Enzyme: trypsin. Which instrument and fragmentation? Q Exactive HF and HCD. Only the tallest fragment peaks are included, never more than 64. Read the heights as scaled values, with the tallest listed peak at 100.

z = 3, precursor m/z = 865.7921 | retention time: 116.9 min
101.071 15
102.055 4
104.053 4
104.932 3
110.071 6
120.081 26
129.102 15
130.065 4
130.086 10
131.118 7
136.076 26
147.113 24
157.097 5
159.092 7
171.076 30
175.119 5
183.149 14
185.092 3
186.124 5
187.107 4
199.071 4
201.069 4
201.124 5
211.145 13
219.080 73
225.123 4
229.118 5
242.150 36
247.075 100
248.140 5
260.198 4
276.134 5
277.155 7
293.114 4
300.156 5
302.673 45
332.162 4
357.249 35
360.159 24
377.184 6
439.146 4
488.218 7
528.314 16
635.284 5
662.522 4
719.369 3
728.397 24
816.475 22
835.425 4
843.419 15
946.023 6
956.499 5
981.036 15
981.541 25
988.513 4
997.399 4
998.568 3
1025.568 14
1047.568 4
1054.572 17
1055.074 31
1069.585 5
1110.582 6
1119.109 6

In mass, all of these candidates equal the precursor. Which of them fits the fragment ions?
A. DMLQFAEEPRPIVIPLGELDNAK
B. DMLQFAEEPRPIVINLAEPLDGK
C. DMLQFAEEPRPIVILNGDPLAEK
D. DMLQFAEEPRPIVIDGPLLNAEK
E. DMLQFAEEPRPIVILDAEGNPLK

DMLQFAEEPRPIVILDAEGNPLK, candidate E.

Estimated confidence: 99%
Fragment matches: 147.113 y1 | 260.198 y2 | 357.249 y3 | 528.314 y5 | 728.397 y7 | 843.419 y8 | 956.499 y9 | 1069.585 y10 | 816.475 y15++ | 981.036 y18++ | 1054.572 y19++ | 247.075 b2 | 360.159 b3 | 488.218 b4 | 635.284 b5 | 129.102 y1-H2O | 130.086 y1-NH3 | 219.080 a2 | 332.162 a3 | 183.149 internal PI-CO | 201.124 internal LD-CO | 211.145 internal PI | 229.118 internal LD | 242.150 internal LQ | 248.140 internal QF-CO | 276.134 internal QF | 300.156 internal LDA | 101.071 Imm-Q | 102.055 Imm-E | 104.053 Imm-M | 120.081 Imm-F | 981.541 y18++ isotope | 1055.074 y19++ isotope